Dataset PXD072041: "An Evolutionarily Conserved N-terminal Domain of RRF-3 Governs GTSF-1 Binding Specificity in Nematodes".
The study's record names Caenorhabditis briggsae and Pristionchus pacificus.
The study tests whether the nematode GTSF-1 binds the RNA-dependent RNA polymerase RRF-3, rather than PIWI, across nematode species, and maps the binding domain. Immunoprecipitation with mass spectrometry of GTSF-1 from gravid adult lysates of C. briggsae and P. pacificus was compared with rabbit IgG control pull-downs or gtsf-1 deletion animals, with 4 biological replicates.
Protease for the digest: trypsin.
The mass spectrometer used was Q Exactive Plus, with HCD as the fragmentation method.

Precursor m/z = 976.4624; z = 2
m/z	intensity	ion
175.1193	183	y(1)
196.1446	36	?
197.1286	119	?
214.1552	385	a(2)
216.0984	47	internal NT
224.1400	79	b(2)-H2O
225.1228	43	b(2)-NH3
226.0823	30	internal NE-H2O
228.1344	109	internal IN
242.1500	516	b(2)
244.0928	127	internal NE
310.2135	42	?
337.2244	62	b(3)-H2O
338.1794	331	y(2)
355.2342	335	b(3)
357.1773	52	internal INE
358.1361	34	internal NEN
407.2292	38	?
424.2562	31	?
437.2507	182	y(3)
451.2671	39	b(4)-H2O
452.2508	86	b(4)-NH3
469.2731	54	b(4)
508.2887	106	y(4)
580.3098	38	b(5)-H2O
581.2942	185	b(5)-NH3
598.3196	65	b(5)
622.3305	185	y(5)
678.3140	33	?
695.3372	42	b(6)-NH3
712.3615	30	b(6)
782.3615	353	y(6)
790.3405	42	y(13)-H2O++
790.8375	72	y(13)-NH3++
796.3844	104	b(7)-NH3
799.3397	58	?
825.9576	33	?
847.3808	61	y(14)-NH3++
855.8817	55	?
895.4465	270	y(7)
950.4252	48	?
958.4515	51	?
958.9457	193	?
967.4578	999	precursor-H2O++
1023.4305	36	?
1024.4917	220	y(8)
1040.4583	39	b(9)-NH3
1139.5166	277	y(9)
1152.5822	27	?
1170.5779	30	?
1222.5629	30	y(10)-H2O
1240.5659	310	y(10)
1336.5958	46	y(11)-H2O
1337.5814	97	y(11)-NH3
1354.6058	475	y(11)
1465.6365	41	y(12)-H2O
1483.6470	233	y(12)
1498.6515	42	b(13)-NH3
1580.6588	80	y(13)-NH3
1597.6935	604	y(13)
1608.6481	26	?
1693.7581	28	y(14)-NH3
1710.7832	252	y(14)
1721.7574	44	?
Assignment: QLINENTDELC[Carbamidomethyl]NAVYR
Certainty: 99%
Not ruled out: none
Modified residues: carbamidomethylation on C11
Monoisotopic mass: 1950.9105 Da
Precursor mass error: -0.2 ppm
Matched intensity: 90%
Cleavages seen: 14 of 15
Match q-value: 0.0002
Taxon: Pristionchus pacificus